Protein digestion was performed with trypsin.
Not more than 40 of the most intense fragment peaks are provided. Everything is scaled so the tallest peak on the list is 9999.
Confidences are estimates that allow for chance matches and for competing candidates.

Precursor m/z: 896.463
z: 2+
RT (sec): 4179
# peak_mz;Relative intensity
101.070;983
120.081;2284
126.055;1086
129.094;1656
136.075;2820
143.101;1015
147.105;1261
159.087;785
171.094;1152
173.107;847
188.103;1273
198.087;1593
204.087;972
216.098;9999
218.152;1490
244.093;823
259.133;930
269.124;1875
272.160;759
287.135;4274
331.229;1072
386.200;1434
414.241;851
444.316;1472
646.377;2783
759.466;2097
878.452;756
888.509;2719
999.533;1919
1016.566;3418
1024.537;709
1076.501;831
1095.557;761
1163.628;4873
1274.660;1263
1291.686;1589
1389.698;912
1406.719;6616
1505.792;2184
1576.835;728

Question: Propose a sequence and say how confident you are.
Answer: NTAVDQFQELSDLLAK
ID confidence: 0.99

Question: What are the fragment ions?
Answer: 218.152 y2; 331.229 y3; 444.316 y4; 646.377 y6; 759.466 y7; 888.509 y8; 1016.566 y9; 1163.628 y10; 1291.686 y11; 1406.719 y12; 1505.792 y13; 1576.835 y14; 216.098 b2; 287.135 b3; 386.200 b4; 999.533 y9-NH3; 1274.660 y11-NH3; 1389.698 y12-NH3; 198.087 b2-H2O; 269.124 b3-H2O; 188.103 a2; 244.093 int. DQ; 272.160 int. TAV; 101.070 imm Q; 120.081 imm F